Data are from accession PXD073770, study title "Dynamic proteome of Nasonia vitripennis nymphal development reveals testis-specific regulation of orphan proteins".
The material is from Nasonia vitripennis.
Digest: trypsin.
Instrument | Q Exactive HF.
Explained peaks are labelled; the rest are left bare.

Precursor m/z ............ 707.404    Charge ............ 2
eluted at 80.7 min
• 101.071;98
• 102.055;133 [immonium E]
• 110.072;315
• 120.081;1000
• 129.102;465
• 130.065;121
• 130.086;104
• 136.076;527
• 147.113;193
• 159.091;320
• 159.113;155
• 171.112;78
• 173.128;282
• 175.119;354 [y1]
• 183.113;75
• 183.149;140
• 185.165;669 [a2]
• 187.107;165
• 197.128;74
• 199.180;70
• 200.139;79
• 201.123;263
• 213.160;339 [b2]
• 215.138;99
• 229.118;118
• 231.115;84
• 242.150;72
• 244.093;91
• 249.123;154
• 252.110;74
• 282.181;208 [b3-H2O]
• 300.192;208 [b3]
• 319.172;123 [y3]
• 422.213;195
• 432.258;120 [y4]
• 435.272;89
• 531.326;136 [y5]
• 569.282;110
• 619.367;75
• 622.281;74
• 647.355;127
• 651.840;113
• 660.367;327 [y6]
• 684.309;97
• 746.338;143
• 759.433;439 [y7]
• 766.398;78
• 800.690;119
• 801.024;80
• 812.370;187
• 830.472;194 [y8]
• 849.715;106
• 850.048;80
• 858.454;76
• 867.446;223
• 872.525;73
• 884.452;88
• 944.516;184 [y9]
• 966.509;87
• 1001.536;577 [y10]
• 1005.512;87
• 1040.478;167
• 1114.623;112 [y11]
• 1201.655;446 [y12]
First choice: LVSLGNAVEVLSGR (confidence 0.99)
Formula: C61H108N18O20
Theoretical neutral mass: 1412.7987 Da
Bond coverage: 11 of 13
Organism: Nasonia vitripennis
Order taken from the database: L1-V2, S12-G13